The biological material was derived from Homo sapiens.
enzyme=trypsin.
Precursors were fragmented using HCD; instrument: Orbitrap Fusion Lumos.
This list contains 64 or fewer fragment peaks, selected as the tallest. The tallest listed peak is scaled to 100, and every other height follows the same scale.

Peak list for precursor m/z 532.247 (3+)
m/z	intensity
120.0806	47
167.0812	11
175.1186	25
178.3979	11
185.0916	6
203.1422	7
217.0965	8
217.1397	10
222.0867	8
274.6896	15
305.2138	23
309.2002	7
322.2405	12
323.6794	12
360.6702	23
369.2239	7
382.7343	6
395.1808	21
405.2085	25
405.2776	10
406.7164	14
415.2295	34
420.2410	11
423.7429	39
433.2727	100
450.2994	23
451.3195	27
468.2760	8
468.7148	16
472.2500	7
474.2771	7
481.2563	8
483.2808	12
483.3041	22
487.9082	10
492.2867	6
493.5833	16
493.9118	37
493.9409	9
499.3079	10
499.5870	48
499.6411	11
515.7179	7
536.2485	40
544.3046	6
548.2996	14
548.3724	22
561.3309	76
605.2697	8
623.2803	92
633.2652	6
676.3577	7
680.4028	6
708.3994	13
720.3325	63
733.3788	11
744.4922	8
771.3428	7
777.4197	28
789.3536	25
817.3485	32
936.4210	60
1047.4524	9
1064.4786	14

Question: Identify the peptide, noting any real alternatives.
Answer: (+304.21)-QQFS(+79.97)PSMTER
Certainty: confident, 99%

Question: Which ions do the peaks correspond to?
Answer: imm(F) at 120.0806, internal-PS-18 at 167.0812, y1 at 175.1186, internal-PS at 185.0916, tag ion at 305.2138, y6^2 at 360.6702, y7-98^2 at 395.1808, y3 at 405.2085, a1 at 405.2776, b1 at 433.2727, y8-98^2 at 468.7148, prec-98^3 at 499.5870, y4 at 536.2485, b2-17 at 544.3046, b2 at 561.3309, y5-18 at 605.2697, y5 at 623.2803, a3 at 680.4028, b3 at 708.3994, y6 at 720.3325, b4-98 at 777.4197, y7-98 at 789.3536, y8-98 at 936.4210, y9-98 at 1064.4786

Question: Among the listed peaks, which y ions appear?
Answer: y1, y3, y4, y5 and y6.